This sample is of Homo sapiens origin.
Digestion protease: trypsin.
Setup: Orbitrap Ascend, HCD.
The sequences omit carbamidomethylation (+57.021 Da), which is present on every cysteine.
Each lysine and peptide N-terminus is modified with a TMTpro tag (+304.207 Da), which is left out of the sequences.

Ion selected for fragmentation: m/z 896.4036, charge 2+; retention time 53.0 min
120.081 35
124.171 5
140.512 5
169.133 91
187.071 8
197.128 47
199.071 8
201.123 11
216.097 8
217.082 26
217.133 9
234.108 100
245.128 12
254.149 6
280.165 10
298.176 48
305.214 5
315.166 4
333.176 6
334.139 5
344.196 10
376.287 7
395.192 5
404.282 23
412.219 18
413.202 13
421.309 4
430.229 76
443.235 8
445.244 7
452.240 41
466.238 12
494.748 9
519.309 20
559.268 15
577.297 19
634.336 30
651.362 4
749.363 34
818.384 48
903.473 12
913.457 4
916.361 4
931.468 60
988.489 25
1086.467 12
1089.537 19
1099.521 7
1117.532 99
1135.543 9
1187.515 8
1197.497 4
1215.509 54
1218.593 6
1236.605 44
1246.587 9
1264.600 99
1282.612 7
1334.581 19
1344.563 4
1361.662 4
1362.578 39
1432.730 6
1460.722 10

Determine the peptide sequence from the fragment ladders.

The uncharged mass of the precursor at m/z 896.4036 (2+) is 1790.793 Da.

The y ions, taken from the C-terminus, build up from water plus a proton (19.018):
y2 234.108: +215.090 = a gap (could be N + T, or Q + S, in either order)
y3 333.176: +99.068 = V
y4 430.229: +97.053 = P
y5 577.297: +147.068 = F
Beyond the last y ion, up to the whole peptide (MH+): 1214.50 = a gap, not read here

We read the b series from the N-terminus, starting from a proton (1.007):
b1 404.282: +403.275 = V with the terminal +304.21
b2 519.309: +115.027 = D
b3 634.336: +115.027 = D
b4 749.363: +115.027 = D
b5 916.361: +166.998 = S(+79.97)
b7 1086.467: +170.106 = a gap (could be A + V, or G + L/I, in either order)
b8 1215.509: +129.042 = E
b9 1362.578: +147.069 = F

Partial sequence: VDDDS[Phospho](170.106 Da)EFPV(215.090 Da).

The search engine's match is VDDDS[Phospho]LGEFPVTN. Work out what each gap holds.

The gap of 170.106 is LG, calculated 170.106.
The gap of 215.090 is TN, calculated 215.091.
Calculated mass 1790.794 Da; observed 1790.793 Da.

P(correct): 0.99
Peak annotations:
234.11 y2
1264.60 b9-H3PO4
1117.53 b8-H3PO4
169.13 int. PV-CO
430.23 y4
931.47 b6-H3PO4
1215.51 b8
298.18 int. PVT
818.38 b5-H3PO4
197.13 int. PV
1362.58 b9
120.08 F immonium
749.36 b4
634.34 b3
217.08 y2-NH3
988.49 b7-H3PO4
404.28 b1
519.31 b2
577.30 y5
1334.58 a9
412.22 y4-H2O
413.20 y4-NH3
1086.47 b7
245.13 int. FP
201.12 int. VT
1460.72 b11-H3PO4
280.17 int. PVT-H2O
344.20 int. FPV
217.13 int. FP-CO
187.07 int. GE
216.10 y2-H2O
1187.52 a8
376.29 a1
445.24 int. FPVT
333.18 y3
334.14 int. GEF
305.21 intact tag
1197.50 b8-H2O
315.17 y3-H2O
1344.56 b9-H2O
1361.66 b10-H3PO4
916.36 b5